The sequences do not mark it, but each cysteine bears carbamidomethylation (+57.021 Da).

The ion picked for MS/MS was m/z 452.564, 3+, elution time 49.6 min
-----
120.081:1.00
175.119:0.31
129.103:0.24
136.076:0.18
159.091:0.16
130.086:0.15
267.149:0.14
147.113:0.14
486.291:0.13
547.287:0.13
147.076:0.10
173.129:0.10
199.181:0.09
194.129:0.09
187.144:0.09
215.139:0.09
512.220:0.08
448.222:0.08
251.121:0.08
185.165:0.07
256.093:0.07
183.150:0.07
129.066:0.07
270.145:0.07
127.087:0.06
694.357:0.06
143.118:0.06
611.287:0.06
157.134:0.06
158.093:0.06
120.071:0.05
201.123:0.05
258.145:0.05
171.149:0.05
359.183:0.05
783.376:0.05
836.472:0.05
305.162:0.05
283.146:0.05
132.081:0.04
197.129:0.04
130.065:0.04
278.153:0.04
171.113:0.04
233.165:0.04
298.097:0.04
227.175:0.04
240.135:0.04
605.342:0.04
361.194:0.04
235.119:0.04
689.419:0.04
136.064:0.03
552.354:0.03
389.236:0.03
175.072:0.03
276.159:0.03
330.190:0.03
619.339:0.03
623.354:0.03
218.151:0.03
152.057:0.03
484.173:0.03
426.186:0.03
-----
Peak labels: 147.11 = y1, 276.16 = y2, 389.24 = y3, 486.29 = y4, 623.35 = y5, 783.38 = y6, 175.07 = b2, 129.10 = y1-H2O, 130.09 = y1-NH3, 258.15 = y2-H2O, 605.34 = y5-H2O, 270.15 = b3-H2O, 147.08 = a2, 159.09 = imm. W
Best hit: SSLVWCHPIEK
Confidence in the match: high, 99%
Competing matches: none
Modifications: only the fixed ones
Formula: C61H94N16O17S
Calculated mass: 1354.6704 Da
Source protein: 2-octaprenyl-6-methoxyphenol hydroxylase (ubiH, B4F0P1)
Position in protein: 219-229
Organism: Proteus mirabilis
Observed mass: 1354.670 Da

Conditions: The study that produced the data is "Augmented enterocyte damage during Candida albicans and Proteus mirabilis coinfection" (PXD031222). The study covers Candida albicans and Proteus mirabilis HI4320. Recorded for this sample: strain: HI4320; medium: KBM cell culture medium; treatment: none (unconditioned medium); time: 5 h. The peptides result from digestion with trypsin. Measured on Q Exactive HF.